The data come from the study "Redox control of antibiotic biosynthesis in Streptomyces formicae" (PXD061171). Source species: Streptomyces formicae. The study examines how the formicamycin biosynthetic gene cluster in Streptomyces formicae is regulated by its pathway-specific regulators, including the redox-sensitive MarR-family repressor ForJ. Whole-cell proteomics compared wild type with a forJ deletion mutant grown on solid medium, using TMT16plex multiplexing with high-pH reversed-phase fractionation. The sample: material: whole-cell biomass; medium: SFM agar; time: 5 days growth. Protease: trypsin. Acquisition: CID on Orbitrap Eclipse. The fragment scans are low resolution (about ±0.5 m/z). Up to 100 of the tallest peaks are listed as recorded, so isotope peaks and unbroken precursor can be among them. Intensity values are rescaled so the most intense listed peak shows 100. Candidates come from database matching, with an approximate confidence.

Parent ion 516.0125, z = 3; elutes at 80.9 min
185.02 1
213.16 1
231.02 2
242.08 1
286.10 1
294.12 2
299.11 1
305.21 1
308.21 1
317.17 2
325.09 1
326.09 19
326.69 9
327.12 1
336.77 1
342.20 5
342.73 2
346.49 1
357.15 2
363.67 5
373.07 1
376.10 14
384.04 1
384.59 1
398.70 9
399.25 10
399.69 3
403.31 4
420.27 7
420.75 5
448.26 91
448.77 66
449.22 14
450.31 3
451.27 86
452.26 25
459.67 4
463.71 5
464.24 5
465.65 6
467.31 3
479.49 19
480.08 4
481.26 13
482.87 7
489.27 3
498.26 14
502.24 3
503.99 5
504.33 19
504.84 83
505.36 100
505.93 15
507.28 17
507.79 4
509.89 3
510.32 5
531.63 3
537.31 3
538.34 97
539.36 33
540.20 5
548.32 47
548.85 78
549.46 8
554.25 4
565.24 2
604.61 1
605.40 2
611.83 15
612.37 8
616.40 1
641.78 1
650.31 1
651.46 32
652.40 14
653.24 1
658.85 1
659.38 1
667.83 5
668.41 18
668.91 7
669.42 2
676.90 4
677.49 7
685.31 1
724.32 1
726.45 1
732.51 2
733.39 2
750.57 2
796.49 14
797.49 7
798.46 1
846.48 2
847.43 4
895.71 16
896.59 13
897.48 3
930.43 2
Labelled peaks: 538.34 = y(2), 448.26 = b(6)^2, 451.27 = y(1), 504.84 = b(7)^2, 548.85 = b(8)^2, 539.36 = y(2) isotope, 651.46 = y(3), 452.26 = y(1) isotope, 895.71 = b(6), 652.40 = y(3) isotope, 796.49 = b(5), 376.10 = y(4)^2, 481.26 = y(6)^2, 399.25 = b(5)^2, 326.69 = y(3)^2, 797.49 = b(5) isotope, 342.20 = b(4)^2, 489.27 = b(2), 750.57 = y(4)
Peptide matches:
1. [+304.2071]-IAPPLVISK[+304.2071], probability 0.99
Formula: C61[13C]14H130N12[15N]4O17
Monoisotopic mass: 1545.0151 Da
Error: +0.4 ppm
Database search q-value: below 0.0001
Order taken from the database: I1-A2